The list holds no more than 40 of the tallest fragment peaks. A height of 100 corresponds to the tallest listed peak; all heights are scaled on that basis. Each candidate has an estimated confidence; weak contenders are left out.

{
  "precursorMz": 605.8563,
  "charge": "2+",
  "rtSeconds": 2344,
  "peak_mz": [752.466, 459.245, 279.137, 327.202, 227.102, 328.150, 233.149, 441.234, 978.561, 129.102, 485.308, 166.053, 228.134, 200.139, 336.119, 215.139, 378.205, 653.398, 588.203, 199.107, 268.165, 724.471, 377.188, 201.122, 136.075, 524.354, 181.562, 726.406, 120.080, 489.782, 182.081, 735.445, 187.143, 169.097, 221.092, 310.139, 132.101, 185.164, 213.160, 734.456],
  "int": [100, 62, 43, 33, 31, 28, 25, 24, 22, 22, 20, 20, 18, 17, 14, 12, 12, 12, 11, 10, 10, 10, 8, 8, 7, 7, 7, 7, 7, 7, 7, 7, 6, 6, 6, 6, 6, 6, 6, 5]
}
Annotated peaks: y1+ +L (132.101), y2+ +T (233.149), y4+ +PE (459.245), y7+ +PAV (726.406), b4+ (485.308), b6+ +PA (653.398), b6++ (327.202), b7+ +V (752.466), b9+ +PE (978.561), b9++ (489.782), y2-H2O+ (215.139), y4-H2O+ (441.234), b7-H2O+ (734.456), b7-NH3+ (735.445), a7+ (724.471), int. PA (169.097), int. PE-CO (199.107), int. PE (227.102), int. VPA (268.165), int. PET-H2O (310.139), int. PET (328.150)
Peptide call: KKEVPAVPETL (0.99)
Theoretical neutral mass: 1209.6969 Da
Precursor error: +1.0 ppm
Intensity explained: 66%
Bond coverage: 5 of 10
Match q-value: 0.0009
Source protein: Large ribosomal subunit protein uL30 (RPL7, P18124)
Cleavage: one end was not made by the enzyme

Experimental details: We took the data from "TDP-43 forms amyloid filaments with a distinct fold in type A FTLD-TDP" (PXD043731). Organism of origin: Homo sapiens. enzyme=chymotrypsin. The instrument in this experiment was Orbitrap Eclipse; ions were fragmented by HCD.